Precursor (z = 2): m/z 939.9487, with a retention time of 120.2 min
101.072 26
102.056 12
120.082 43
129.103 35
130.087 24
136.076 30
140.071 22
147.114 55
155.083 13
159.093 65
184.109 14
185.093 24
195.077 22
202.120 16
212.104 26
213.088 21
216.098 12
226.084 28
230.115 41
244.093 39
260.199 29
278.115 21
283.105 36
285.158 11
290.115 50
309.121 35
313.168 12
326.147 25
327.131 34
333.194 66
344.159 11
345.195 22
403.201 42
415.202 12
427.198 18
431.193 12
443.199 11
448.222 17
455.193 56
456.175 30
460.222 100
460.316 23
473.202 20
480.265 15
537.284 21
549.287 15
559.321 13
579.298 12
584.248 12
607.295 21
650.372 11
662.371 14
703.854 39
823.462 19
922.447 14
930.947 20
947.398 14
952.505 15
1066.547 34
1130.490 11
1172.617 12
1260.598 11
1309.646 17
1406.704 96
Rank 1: QTNEPGWNESFESLIK - confident, 99%
Calculated monoisotopic mass: 1877.8796 Da | Mass error: +1.8 ppm | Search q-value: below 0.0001 | Measured neutral mass: 1877.883 Da
Matched peaks: 147.11 (y(1)) | 260.20 (y(2)) | 460.32 (y(4)) | 823.46 (y(7)) | 952.51 (y(8)) | 1066.55 (y(9)) | 1309.65 (y(11)) | 1406.70 (y(12)) | 703.85 (y(12)^2) | 230.12 (b(2)) | 344.16 (b(3)) | 473.20 (b(4)) | 129.10 (y(1)-H2O) | 130.09 (y(1)-NH3) | 212.10 (b(2)-H2O) | 213.09 (b(2)-NH3) | 326.15 (b(3)-H2O) | 327.13 (b(3)-NH3) | 455.19 (b(4)-H2O) | 456.18 (b(4)-NH3) | 101.07 (a(1)) | 202.12 (a(2)) | 930.95 (p-H2O^2) | 155.08 (internal PG) | 216.10 (internal TN) | 226.08 (internal NE-H2O) | 244.09 (internal NE) | 584.25 (internal PGWNE) | 102.06 (E immonium) | 120.08 (F immonium) | 159.09 (W immonium)

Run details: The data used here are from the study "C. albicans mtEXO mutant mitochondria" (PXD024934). Sample origin: Candida albicans. Sample conditions: material: isolated mitochondria; extract: FASP trypsin digest. The digestion used trypsin. The measurements used LTQ Orbitrap Elite as the mass spectrometer and HCD for fragmentation.